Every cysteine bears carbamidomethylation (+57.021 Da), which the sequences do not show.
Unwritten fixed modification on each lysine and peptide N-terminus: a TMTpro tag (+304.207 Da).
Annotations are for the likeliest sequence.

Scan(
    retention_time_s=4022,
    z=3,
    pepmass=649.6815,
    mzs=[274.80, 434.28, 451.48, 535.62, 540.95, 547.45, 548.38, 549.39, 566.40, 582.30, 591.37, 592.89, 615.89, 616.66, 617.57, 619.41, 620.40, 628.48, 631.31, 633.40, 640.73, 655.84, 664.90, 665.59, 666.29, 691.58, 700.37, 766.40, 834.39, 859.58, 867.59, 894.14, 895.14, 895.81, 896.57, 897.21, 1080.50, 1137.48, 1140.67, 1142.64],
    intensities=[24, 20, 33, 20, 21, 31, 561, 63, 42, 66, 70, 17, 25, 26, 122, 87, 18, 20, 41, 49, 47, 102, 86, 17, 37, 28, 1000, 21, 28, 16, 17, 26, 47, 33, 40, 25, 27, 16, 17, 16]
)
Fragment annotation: 548.38 [y2] | 274.80 [y2++] | 619.41 [y3] | 766.40 [y4] | 566.40 [b2] | 1080.50 [b7] | 540.95 [b7++] | 664.90 [b9++] | 700.37 [b10++] | 582.30 [b8-H2O++] | 655.84 [b9-H2O++] | 549.39 [y2 M+1] | 620.40 [y3 M+1]
Ranked matches: {"TCPSCGITFAPK": "confident, 99%"}
Monoisotopic mass: 1946.0251 Da
Error: -1.2 ppm
Bonds covered: 5 of 11
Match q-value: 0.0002
Protein: Adenylate cyclase type 9 (ADCY9, O60503)
Location: 629-640
Protein's organism: Homo sapiens
Order not shown by the fragments: T1-C2, P3-I7, P11-K12

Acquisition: Sample origin: Homo sapiens. The sample: material: cultured cells; health: pancreatic ductal adenocarcinoma (KRAS mutant); extract: total peptides (global proteome); multiplexed conditions: SCH772984 1 uM vs vehicle (DMSO), 1 h and 24 h; fraction: 16. Cleavage enzyme: trypsin. The instrument was Orbitrap Fusion Lumos, and the fragmentation method was CID. Fragments were measured at unit resolution, so match them within 0.5 m/z.